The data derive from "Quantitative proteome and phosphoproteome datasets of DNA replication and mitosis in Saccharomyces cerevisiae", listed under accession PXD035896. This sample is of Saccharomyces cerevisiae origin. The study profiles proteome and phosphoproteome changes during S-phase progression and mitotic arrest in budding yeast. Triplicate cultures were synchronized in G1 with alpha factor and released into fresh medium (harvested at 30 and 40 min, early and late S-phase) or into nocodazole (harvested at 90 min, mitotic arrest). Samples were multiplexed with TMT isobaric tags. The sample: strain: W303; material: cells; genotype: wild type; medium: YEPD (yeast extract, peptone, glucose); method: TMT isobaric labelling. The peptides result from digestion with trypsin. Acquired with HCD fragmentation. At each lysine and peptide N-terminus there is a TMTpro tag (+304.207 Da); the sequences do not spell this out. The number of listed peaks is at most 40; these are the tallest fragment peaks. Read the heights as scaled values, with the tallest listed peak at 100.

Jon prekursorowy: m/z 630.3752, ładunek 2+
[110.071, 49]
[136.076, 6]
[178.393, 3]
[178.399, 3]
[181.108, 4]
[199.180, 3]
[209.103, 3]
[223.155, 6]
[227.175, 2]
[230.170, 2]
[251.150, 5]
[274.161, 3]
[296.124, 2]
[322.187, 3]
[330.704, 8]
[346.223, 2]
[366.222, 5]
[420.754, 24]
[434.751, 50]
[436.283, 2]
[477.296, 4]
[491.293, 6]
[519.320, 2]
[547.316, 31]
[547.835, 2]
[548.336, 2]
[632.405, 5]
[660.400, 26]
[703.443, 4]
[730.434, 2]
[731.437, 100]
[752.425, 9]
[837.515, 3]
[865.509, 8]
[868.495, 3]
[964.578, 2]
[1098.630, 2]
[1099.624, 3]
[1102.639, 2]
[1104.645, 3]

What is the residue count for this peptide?
The peptide is 9 residues long.

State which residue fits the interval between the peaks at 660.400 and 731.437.
Gap 71.037: alanine (A), residue mass 71.037.

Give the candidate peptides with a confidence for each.
1) GGQIAHILF, 0.98

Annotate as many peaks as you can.
547.316 = b3, 660.400 = b4, 731.437 = b5, 868.495 = b6, 434.751 = b6^2+, 491.293 = b7^2+, 547.835 = b8^2+, 519.320 = a3, 632.405 = a4, 703.443 = a5, 181.108 = internal-AH-CO, 199.180 = internal-IL-CO, 209.103 = internal-AH, 223.155 = internal-HI-CO, 227.175 = internal-IL, 251.150 = internal-HI, 322.187 = internal-IAH, 110.071 = Imm-H, 548.336 = b8^2+ isotope

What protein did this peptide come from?
Mediator of RNA polymerase II transcription subunit 19 (ROX3, P25046), residues 86 to 94.

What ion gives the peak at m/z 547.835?
The peak at m/z 547.835 is b8^2+: the first 8 residues (GGQIAHIL), charge 2+.

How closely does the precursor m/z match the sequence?
m/z calculated: 630.3752. Resulting error: 0.0 ppm.